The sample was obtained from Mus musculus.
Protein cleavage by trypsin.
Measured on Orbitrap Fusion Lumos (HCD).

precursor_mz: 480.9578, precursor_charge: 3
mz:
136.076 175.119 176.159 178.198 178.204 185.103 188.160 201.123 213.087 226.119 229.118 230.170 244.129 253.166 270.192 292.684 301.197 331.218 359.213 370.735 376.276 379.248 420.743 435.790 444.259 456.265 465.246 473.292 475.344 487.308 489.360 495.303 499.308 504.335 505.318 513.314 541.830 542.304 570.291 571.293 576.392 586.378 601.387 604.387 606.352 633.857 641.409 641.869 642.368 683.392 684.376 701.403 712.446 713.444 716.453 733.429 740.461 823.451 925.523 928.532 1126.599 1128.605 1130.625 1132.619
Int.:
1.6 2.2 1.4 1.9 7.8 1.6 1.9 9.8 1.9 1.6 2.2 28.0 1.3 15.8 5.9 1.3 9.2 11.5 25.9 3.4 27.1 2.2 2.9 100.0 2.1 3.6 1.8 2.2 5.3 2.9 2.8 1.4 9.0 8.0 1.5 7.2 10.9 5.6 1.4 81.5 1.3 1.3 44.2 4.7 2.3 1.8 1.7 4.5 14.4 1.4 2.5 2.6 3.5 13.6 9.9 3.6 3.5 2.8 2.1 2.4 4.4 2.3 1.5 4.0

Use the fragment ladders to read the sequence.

Precursor m/z 480.9578 at 3+ works out to 1439.852 Da neutral mass.

The y-ion series, read from the C-terminus, with a start of 19.018 (water plus a proton):
y1 376.276: +357.258 = K(+229.16)
y2 504.335: +128.059 = Q
y3 601.387: +97.052 = P
What remains between the final y ion and the whole peptide (MH+)? 839.47 = a stretch of undetermined residues

In the b series, reading runs from the N-terminus and begins at a proton (1.007):
b1 359.213: +358.206 = E with the terminal +229.16
b2 456.265: +97.052 = P
b3 571.293: +115.028 = D
b4 684.376: +113.083 = L/I

The complement of y 601.387 lies 156.10 from b 684.376: R

Peptide match (+229.16)-EPDIRPQK(+229.16); calc. mass 1439.850 Da. The steps do not tell L from I, so the letters chosen there are not shown by the ladders.

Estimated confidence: almost certain, 99%
Ions assigned:
201.123,int. DI-28
213.087,int. PD
226.119,int. PQ
229.118,int. DI
230.170,tag ion
270.192,int. IR
292.684,y3-17^2
301.197,y3^2
331.218,a1
359.213,b1
370.735,y4-17^2
376.276,y1
379.248,y4^2
420.743,b5^2
435.790,y5^2
456.265,b2
487.308,y2-17
495.303,int. IRPQ
504.335,y2
541.830,y7^2
571.293,b3
601.387,y3
684.376,b4
740.461,y4-17
823.451,b5-17